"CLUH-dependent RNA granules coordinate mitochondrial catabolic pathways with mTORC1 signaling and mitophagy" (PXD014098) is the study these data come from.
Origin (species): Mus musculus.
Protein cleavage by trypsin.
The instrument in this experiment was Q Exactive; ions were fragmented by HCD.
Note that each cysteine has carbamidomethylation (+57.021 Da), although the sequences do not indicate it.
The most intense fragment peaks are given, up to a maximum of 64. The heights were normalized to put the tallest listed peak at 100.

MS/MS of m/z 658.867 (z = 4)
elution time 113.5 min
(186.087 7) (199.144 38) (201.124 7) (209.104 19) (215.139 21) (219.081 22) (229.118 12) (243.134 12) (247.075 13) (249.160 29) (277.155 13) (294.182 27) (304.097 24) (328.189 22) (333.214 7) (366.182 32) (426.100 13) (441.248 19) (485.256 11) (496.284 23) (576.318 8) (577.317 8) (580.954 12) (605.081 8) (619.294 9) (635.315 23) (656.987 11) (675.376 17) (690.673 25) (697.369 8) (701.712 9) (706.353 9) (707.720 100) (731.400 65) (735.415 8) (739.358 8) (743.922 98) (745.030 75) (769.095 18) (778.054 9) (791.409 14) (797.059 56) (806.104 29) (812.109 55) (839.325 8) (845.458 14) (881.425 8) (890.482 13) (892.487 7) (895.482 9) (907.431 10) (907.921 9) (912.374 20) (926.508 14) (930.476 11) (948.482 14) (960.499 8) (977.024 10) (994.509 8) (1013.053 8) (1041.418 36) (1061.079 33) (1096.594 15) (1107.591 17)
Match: VVEIAPATHLDPQLRSRLTSDSVK (prob. 0.90)
Modified residues: none
Formula: C114H194N34O37
Bonds covered: 8 of 23
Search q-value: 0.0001
Precursor neutral mass: 2631.439 Da
What each peak is: 199.144 = b2+, 201.124 = VE-CO internal, 215.139 = LT internal, 229.118 = VE internal, 243.134 = EI internal, 328.189 = b3+, 333.214 = y3+, 496.284 = y13+++, 619.294 = y6-NH3+, 635.315 = PATHLD internal, 707.720 = y19+++, 731.400 = y20+++, 735.415 = y13-NH3++, 743.922 = y13++, 769.095 = y21+++, 812.109 = y22+++, 926.508 = y16++, 977.024 = y17++, 1061.079 = y19++, 1096.594 = y20++